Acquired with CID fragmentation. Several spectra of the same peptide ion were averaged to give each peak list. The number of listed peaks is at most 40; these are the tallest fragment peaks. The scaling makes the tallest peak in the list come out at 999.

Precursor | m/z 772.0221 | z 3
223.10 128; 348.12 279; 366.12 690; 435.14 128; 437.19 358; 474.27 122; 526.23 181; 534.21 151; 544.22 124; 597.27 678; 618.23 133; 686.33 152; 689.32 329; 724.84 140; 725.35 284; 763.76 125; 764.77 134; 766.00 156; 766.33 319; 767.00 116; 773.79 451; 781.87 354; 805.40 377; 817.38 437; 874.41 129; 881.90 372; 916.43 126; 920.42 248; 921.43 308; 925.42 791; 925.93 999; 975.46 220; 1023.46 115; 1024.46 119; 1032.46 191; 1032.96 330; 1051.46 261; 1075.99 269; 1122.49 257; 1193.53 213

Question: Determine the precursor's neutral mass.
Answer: Evaluating 3 × (m/z − 1.00728) gives 2313.044 Da.

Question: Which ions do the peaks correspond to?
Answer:
ion	m/z
y7	805.40
y8 +N[+0.9840]	920.42
y9 +M	1051.46
y9^2+	526.23
y10 +A	1122.49
y11 +A	1193.53
y11^2+	597.27
y13^2+ +AI	689.32
y14^2+ +A	724.84
y15^2+ +N	781.87
y16^2+ +A	817.38
y17^2+ +Q[+0.9840]	881.90
y18^2+ +S	925.42
y20^2+ +DV	1032.46
y21^2+ +S	1075.99
b3 +YSD	366.12
y20-H2O^2+	1023.46
b3-H2O	348.12
b5-H2O	534.21
precursor-H2O^3+	766.00
precursor-NH3^3+	766.33
y18^2+ 13C	925.93
y20^2+ 13C	1032.96

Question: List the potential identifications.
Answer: YSDVSQ[+0.9840]ANAAIAAMN[+0.9840]GHHLEGR
Match probability: 0.98

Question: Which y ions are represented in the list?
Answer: y7, y8, y9, y10, y11, y13, y14, y15, y16, y17, y18, y20 and y21.